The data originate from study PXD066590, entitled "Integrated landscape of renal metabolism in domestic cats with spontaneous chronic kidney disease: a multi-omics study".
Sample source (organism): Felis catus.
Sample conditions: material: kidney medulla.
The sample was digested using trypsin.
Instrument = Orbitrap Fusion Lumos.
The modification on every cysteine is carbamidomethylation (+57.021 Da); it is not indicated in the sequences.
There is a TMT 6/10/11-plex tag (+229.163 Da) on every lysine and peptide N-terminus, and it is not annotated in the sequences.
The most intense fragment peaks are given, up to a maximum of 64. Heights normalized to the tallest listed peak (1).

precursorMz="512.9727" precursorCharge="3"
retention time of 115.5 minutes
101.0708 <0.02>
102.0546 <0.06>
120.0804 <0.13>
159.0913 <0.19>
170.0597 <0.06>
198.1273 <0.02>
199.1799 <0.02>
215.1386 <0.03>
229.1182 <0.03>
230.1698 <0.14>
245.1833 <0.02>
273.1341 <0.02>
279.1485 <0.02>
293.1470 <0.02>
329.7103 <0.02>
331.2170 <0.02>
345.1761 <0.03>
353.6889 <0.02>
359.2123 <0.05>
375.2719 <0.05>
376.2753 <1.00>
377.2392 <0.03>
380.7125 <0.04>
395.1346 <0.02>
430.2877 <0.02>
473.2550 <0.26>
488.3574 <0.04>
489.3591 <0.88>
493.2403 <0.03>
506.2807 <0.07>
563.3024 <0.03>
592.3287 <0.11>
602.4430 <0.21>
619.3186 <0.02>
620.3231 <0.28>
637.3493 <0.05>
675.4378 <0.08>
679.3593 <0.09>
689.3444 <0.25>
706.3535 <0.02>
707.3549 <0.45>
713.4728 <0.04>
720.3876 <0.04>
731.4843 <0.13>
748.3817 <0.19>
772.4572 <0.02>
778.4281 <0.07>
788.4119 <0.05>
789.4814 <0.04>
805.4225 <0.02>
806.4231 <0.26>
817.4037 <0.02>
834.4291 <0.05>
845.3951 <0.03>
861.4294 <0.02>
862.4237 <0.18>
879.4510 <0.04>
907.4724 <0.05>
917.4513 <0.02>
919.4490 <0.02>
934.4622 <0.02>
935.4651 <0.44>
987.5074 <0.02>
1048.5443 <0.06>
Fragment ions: 376.28 is y1, 489.36 is y2, 707.35 is b5, 935.47 is b7, 620.32 is b4, 806.42 is b6, 689.34 is b5-18, 602.44 is y3, 230.17 is whole tag, 120.08 is F immonium, 731.48 is y4, 592.33 is a4, 679.36 is a5, 506.28 is b2, 778.43 is a6, 102.05 is E immonium, 1048.54 is b8, 788.41 is b6-18, 907.47 is a7, 713.47 is y4-18, 563.30 is b3, 377.24 is b1, 229.12 is int. VE, 245.18 is y2^2+, 917.45 is b7-18
Ranking:
1) FEGGSVELLK	confident
Modifications: only the fixed ones | Chemical formula: C65[13C]8H119N13[15N]2O20 | Error: -0.1 ppm | Intensity explained: 72% | Protein's organism: Felis catus | Order taken from the database: none